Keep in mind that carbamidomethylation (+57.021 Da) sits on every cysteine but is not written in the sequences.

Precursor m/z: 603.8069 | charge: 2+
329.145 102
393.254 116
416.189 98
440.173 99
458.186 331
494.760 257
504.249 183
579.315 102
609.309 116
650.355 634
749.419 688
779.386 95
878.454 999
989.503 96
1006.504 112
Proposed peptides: {"(ac)-SAQEVADAFVK": 0.99}
Chemical formula: C53H83N13O19
Calculated mass: 1205.5928 Da
Precursor mass error: +5.3 ppm
Protein match: Nuclear transport factor 2 (P43SY_006989, A0AAD5M6H8)
Protein positions: 2-12
Neutral mass: 1205.599 Da
Marked peaks: 329.145: b3, 393.254: y3, 440.173: b4-H2O, 458.186: b4, 494.760: y9-H2O++, 579.315: y5, 650.355: y6, 749.419: y7, 878.454: y8, 989.503: y9-NH3, 1006.504: y9

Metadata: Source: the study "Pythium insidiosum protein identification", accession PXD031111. Origin (species): Pythium sp. PV So7. Recorded for this sample: strain: Pi-S; material: cell-free culture filtrate; medium: Sabouraud dextrose broth; time: 7 days; treatment: 37 °C (body temperature). Protease for the digest: trypsin. Instrument | Bruker Daltonics micrOTOF series.